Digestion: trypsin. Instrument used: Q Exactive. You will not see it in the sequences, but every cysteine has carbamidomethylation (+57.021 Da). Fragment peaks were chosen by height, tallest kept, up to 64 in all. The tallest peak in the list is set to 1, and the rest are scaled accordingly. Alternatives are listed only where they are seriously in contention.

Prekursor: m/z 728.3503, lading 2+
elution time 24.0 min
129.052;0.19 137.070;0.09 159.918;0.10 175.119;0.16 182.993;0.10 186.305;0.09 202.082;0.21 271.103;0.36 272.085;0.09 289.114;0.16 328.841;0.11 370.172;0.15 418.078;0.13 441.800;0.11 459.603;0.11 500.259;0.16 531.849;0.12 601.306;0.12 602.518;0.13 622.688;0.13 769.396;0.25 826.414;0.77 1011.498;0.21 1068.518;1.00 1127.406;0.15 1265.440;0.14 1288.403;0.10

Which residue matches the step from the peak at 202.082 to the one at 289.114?
Gap: 87.032 | Match: serine (S) | Residue mass: 87.032

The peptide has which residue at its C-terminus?
That is arginine (R).

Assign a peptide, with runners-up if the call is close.
#1 SNSVGGQGPATSHTR 0.99

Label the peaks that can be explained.
175.119 -> y1 | 202.082 -> b2 | 271.103 -> b3-18 | 272.085 -> b3-17 | 289.114 -> b3 | 370.172 -> b4-18 | 500.259 -> y4 | 601.306 -> y5 | 769.396 -> y7 | 826.414 -> y8 | 1011.498 -> y10 | 1068.518 -> y11

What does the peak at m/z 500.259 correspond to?
The peak at m/z 500.259 is y4: the last 4 residues (SHTR), charge 1+.

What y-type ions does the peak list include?
y1, y4, y5, y7, y8, y10 and y11.

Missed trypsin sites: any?
Missed sites: 0.